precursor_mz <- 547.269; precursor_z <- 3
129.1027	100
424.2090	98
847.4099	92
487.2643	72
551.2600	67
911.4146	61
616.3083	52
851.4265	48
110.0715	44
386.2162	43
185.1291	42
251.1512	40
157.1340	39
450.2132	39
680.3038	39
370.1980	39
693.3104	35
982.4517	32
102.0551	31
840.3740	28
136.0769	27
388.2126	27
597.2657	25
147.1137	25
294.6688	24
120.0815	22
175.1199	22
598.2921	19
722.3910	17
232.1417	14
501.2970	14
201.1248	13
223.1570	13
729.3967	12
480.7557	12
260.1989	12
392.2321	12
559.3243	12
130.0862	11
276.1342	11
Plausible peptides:
* HLHISSGDLETGAM(+15.99)R (prob. 99%)
Modified residues: oxidation on M14
Molecular formula: C67H110N22O24S
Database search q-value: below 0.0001
From protein: Glutamyl-tRNA(Gln) amidotransferase subunit B, mitochondrial (PET112, P33893)
Protein positions: 212-226
Measured neutral mass: 1638.785 Da
Residues whose order the peaks leave open: H1-L2, S6-D8, G12-M14
Peaks accounted for: 175.12 (y1), 450.21 (y4), 551.26 (y5), 276.13 (y5(2+)), 680.30 (y6), 251.15 (b2), 388.21 (b3), 501.30 (b4), 294.67 (b5(2+)), 847.41 (b8), 424.21 (b8(2+)), 480.76 (b9(2+)), 386.22 (y4-64), 487.26 (y5-64), 616.31 (y6-64), 729.40 (y7-64), 370.20 (b3-18), 223.16 (a2), 201.12 (internal IS), 102.06 (imm E), 110.07 (imm H)

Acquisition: The sample originates from Saccharomyces cerevisiae. Recorded for this sample: material: mitochondria; genotype: fmp40 deletion; method: Orbitrap Exploris 480, DDA positive mode. The digest was prepared with trypsin. Fragmentation was done with HCD.